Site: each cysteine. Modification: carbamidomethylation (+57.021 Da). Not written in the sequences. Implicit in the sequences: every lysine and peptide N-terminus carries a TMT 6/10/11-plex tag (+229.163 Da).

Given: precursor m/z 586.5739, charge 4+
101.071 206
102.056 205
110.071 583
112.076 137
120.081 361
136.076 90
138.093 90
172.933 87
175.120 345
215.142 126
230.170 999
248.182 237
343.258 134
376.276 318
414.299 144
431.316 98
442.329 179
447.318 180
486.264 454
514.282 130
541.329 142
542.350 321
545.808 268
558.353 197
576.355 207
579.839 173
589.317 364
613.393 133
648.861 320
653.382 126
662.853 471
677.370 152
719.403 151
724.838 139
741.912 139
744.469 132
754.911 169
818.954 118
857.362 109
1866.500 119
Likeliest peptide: QKEMDSFLAQMEAK
Certainty: 99%
Other candidates: none found
Modifications: only the fixed ones
Formula: C94[13C]12H174N21[15N]3O30S2
Calculated monoisotopic mass: 2342.2583 Da
Mass error: +3.5 ppm
Share of listed intensity explained: 47%
Backbone bonds with an ion: 9 of 13
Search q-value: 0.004
Protein: DnaJ homolog subfamily C member 9 (Dnajc9, Q91WN1)
Organism: Mus musculus
Measured neutral mass: 2342.266 Da
Identified fragments: 376.276 [y1] | 447.318 [y2] | 576.355 [y3] | 545.808 [b5++] | 589.317 [b6++] | 662.853 [b7++] | 719.403 [b8++] | 754.911 [b9++] | 818.954 [b10++] | 558.353 [y3-H2O] | 101.071 [Imm-Q] | 102.056 [Imm-E] | 120.081 [Imm-F] | 230.170 [intact tag]

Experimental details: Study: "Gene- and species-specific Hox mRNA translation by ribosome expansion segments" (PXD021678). Sample species: Mus musculus. The study asks how a stem-loop in the 5' UTR of mouse Hoxa9 mRNA recruits ribosomes through rRNA expansion segment ES9S. RNA-protein complexes were pulled down with 4xS1m-aptamer fusion RNAs (Hoxa9 elements P3 and P4 in C3H/10T1/2 cell lysate; Hoxa9 IRES180 and an unrelated viral IRES in E11.5 embryo lysate) against an aptamer-only control, and quantified by TMT 6plex. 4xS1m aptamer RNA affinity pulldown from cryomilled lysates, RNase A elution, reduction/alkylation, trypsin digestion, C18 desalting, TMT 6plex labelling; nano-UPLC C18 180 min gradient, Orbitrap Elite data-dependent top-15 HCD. Sample conditions: strain: C3H/10T1/2; material: cell lysate; extract: 4xS1m aptamer RNA pulldown, RNase A eluate. The digest was prepared with trypsin. Fragmentation was carried out by HCD, with LTQ Orbitrap Elite as the instrument.